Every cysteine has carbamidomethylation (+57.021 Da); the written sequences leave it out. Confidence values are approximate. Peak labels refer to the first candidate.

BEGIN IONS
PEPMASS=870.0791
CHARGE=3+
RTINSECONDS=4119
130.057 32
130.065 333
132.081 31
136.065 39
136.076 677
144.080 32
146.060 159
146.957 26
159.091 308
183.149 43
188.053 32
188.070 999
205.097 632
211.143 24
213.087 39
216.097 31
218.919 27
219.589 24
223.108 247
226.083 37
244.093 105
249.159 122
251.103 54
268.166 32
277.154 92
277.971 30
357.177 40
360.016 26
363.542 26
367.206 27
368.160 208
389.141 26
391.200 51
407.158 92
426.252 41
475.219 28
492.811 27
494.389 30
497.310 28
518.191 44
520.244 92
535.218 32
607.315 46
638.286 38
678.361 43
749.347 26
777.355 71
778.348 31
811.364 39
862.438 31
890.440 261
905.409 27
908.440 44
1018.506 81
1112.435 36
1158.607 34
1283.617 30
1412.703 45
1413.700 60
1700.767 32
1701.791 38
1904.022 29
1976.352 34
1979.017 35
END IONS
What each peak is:
imm(Y): 136.076
imm(W): 159.091
int. IP-28: 183.149
y1: 205.097
int. IP: 211.143
int. PD: 213.087
int. NE-28: 216.097
int. SY-28: 223.108
int. NE-18: 226.083
int. NE: 244.093
a2: 249.159
int. SY: 251.103
int. PLG: 268.166
b2: 277.154
int. LNE: 357.177
y2: 368.160
b3: 391.200
int. NEY: 407.158
b4: 520.244
b7: 811.364
y16-18(2+): 890.440
y7: 908.440
b16: 1700.767
Matches:
  YLNEYGAPDAGGLEHIPLGWSYW (confidence 85%)
Molecular formula: C124H166N28O35; Error: +3.2 ppm; Intensity explained: 54%; Backbone bonds with an ion: 7 of 22; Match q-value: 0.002; From protein: N-acetylglucosamine-6-sulfatase (Gns, Q8BFR4); Location: 142-164; Residues whose order the peaks leave open: Y1-L2, Y5-A7, P8-I16, P17-S21

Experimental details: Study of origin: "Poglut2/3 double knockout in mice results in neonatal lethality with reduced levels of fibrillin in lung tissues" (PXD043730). Material from Mus musculus was analysed. The protein sample was treated with trypsin for digestion. Which instrument and fragmentation? Q Exactive and HCD.